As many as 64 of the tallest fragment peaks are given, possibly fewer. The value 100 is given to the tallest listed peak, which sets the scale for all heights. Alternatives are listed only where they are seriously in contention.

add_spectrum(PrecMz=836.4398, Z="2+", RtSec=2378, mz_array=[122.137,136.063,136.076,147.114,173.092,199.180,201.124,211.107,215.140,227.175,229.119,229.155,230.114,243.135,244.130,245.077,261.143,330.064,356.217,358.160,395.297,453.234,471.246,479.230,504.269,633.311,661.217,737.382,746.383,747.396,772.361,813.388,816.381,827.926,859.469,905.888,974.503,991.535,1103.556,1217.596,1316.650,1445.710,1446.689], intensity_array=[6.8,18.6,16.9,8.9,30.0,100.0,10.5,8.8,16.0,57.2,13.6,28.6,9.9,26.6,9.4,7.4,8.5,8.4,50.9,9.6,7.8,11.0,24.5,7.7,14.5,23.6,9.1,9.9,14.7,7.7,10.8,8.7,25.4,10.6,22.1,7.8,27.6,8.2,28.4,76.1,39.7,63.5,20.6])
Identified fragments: 147.11 (y1 +K) | 504.27 (y4 +DLE) | 633.31 (y5 +E) | 746.38 (y6 +L) | 859.47 (y7 +L) | 974.50 (y8 +D) | 1103.56 (y9 +E) | 1217.60 (y10 +N) | 1316.65 (y11 +V) | 1445.71 (y12 +E) | 227.18 (b2 +II) | 356.22 (b3 +E) | 813.39 (b7) | 199.18 (a2) | 827.93 (precursor-NH3++) | 201.12 (int EV-CO) | 211.11 (int EV-H2O) | 215.14 (int IE-CO) | 229.12 (int EV) | 243.14 (int IE) | 245.08 (int ED) | 358.16 (int EDL) | 471.25 (int EDLL)
Possible peptides:
1. IIEVNEDLLEDLEK (0.99)
Modified residues: none
Chemical formula: C73H122N16O28
Calculated mass: 1670.8614 Da
Mass error: +2.2 ppm
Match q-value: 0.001
Order not fixed by the main ion series: D11-E13

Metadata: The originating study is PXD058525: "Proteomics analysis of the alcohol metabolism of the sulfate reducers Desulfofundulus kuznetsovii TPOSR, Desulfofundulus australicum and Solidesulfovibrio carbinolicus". The digestion used trypsin. Run on Orbitrap Exploris 480, fragmented with HCD.